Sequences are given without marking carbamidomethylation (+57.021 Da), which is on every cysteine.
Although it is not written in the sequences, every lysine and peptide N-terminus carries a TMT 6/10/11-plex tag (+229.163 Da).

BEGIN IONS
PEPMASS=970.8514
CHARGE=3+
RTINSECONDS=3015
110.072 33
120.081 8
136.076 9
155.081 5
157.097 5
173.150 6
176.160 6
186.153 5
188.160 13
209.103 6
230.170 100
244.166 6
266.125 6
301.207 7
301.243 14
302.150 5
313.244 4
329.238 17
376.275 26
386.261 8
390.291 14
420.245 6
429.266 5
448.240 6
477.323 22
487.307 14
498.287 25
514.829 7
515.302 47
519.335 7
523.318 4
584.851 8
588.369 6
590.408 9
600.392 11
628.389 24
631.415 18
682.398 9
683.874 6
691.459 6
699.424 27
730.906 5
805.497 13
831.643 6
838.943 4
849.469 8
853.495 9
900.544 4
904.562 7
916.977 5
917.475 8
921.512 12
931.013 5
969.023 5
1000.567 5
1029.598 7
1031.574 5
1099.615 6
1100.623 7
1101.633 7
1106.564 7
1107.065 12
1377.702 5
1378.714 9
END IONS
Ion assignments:
120.081,F immonium
136.076,Y immonium
230.170,tag ion
301.243,a1+
302.150,int PGF
329.238,b1+
376.275,y1+
386.261,b2+
487.307,a3+
515.302,b3+
519.335,y2+
584.851,y5++
600.392,a4+
628.389,b4+
682.398,y3+
699.424,b5+
730.906,y7++
838.943,y9++
853.495,b7+
1000.567,b8+
1106.564,y14++
1107.065,y14++ M+1
Plausible peptides:
- VGEIAPGFAYSEYEKEYE[+14.0157]K	85%
Explained intensity: 51%
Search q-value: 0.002
From protein: Titin (Ttn, A2ASS6)
Precursor neutral mass: 2909.532 Da

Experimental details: Sample origin: Mus musculus. Experimental condition: strain: C57BL/6 background; material: tibialis anterior muscle; health: mixed: healthy and Duchenne muscular dystrophy models; multiplexed genotypes: wild type, mdx, mdx52 (3 mice each); fraction: IEF fraction 65. Enzyme: trypsin. Spectra were recorded on Q Exactive using HCD fragmentation.